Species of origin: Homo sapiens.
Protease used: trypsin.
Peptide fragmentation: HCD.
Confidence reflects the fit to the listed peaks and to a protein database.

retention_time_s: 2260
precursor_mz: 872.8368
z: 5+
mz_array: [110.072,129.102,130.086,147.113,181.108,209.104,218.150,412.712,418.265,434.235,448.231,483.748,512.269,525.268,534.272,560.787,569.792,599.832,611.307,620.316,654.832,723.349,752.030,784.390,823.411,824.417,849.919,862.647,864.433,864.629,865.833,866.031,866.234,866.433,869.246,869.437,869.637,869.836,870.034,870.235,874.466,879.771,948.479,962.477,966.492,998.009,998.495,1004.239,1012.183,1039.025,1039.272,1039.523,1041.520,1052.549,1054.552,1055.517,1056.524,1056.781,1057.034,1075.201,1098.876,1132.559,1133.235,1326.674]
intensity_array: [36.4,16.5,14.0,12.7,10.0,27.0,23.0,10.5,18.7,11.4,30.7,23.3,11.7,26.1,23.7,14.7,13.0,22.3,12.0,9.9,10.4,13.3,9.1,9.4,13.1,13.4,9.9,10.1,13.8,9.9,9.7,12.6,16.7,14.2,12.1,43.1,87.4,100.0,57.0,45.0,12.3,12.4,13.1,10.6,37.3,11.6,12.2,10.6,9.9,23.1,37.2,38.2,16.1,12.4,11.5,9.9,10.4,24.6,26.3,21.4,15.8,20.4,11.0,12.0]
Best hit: HAFRPTNAATATSHSTASRSNSLVSTFTMEKRGFYESLAK (probable, 90%)
Monoisotopic mass: 4359.1455 Da | Bond coverage: 14 of 39 | Protein match: Pleckstrin homology domain-containing family A member 1 (PLEKHA1, Q9HB21) | Protein's organism: Homo sapiens | Neutral mass: 4359.148 Da | Stretches of unproven order: H1-A2, F3-R4, P5-N7, H14-S22, L23-E30, K31-E36, S37-L38
Assignments: imm. H 110.072; y1-H2O 129.102; y1-NH3 130.086; y1 147.113; a2 181.108; b2 209.104; y2 218.150; b7(2+) 412.712; y4 418.265; b8(2+) 448.231; b9(2+) 483.748; b4 512.269; b10-H2O(2+) 525.268; b10(2+) 534.272; b11-H2O(2+) 560.787; b11(2+) 569.792; y10(2+) 599.832; b12-H2O(2+) 611.307; b12(2+) 620.316; b13-H2O(2+) 654.832; b14-H2O(2+) 723.349; b22(3+) 752.030; b7 824.417; p-NH3(5+) 869.437; p-NH3(5+) isotope 869.637; p-NH3(5+) 2nd isotope 869.836; p-NH3(5+) 3rd isotope 870.034; b9-H2O 948.479; b9 966.492; y27(3+) 1012.183; y9-H2O 1052.549